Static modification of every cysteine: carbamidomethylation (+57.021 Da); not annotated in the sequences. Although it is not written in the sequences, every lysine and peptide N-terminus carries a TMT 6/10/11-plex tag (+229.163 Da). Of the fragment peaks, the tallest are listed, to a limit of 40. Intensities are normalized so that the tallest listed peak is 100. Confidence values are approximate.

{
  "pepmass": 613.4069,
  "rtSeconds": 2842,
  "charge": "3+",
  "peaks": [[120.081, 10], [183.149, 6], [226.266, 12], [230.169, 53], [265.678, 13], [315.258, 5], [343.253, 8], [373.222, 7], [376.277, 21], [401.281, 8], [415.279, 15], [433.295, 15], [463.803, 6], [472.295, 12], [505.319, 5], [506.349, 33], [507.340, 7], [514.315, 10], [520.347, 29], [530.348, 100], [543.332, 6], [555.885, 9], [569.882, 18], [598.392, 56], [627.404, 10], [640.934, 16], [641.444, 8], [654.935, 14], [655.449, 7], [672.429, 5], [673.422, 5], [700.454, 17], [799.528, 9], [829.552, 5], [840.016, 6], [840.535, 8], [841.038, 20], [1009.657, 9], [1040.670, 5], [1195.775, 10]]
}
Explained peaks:
530.348: y(3)
598.392: b(7)++
230.169: cleaved tag
520.347: b(5)++
376.277: y(1)
569.882: b(6)++
700.454: y(5)
415.279: b(3)++
433.295: y(2)
654.935: b(8)++
265.678: y(3)++
472.295: b(2)
1195.775: b(7)
1009.657: y(8)
799.528: y(6)
343.253: b(1)
463.803: b(4)++
315.258: a(1)
829.552: b(3)
Top candidate: LEKPIVGIPGK
Estimated probability: 99%
Could also be: none found
Modified residues: only the fixed ones
Molecular formula: C78[13C]12H155N16[15N]3O20
Explained intensity: 67%
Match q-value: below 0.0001
Taxon: Homo sapiens
Measured neutral mass: 1837.199 Da
Stretches of unproven order: none

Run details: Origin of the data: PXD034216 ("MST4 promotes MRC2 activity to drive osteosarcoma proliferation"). The sample comes from Homo sapiens. Sample details: strain: SaOS-2; material: osteosarcoma cells; tmt mix: MST4 overexpression and empty vector control, three replicates each. Digest: trypsin. MS2 spectra: HCD, acquired on Orbitrap Fusion.